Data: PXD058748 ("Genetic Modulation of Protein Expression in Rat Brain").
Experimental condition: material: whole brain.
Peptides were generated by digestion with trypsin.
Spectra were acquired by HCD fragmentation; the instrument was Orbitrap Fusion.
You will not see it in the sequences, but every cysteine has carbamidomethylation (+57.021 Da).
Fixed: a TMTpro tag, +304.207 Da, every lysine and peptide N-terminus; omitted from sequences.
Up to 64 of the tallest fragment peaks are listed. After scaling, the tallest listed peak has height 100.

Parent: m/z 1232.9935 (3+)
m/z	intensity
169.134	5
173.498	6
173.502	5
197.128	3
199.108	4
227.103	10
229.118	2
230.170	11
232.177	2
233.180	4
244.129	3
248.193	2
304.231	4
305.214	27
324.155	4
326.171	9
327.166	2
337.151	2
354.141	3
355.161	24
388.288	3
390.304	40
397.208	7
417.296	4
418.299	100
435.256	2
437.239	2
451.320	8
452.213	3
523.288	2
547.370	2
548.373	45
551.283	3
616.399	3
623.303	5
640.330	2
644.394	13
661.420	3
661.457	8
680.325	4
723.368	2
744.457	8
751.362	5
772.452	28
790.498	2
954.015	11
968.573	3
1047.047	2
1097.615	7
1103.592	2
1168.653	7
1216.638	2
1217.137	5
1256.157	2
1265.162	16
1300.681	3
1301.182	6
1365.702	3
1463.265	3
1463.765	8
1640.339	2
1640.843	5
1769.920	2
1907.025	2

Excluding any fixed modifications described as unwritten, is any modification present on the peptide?
None to report.

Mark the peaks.
451.320 -> y1+ +K | 548.373 -> y2+ +P | 661.457 -> y3+ +L | 790.498 -> y4+ +E | 1907.025 -> y14+ | 954.015 -> y14++ | 1047.047 -> y16++ +AD | 1103.592 -> y17++ +I | 1216.638 -> y19++ +PE | 1265.162 -> y20++ +P | 1300.681 -> y21++ +A | 1463.265 -> y24++ +PVE | 1640.339 -> y27++ +PEQ | 418.299 -> b1+ +L | 644.394 -> b3+ +PE | 772.452 -> b4+ +Q | 968.573 -> b6+ +PV | 1097.615 -> b7+ +E | 1168.653 -> b8+ +A | 1256.157 -> y20-H2O++ | 390.304 -> a1+ | 616.399 -> a3+ | 744.457 -> a4+ | 169.134 -> int. PV-CO | 197.128 -> int. PV | 199.108 -> int. PE-CO | 227.103 -> int. PE | 229.118 -> int. VE | 324.155 -> int. PPE | 326.171 -> int. PVE | 337.151 -> int. PEQ-H2O | 355.161 -> int. PEQ | 397.208 -> int. PVEA | 437.239 -> int. PPEI | 452.213 -> int. PEQP | 551.283 -> int. PEQPV | 623.303 -> int. PPEIAD | 680.325 -> int. PEQPVE | 305.214 -> tag ion | 1217.137 -> y19++ isotope | 1301.182 -> y21++ isotope | 1463.765 -> y24++ isotope | 1640.843 -> y27++ isotope

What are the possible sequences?
LPEQPVEAPPEIADSSMTRPQESLELPK
Confidence: 99%

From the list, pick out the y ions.
y1, y2, y3, y4, y14, y16, y17, y19, y20, y21, y24 and y27.

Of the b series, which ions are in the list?
b1, b3, b4, b6, b7 and b8.

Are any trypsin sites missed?
There are none.

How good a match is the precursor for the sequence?
+0.3 ppm, based on a calculated m/z of 1232.9932.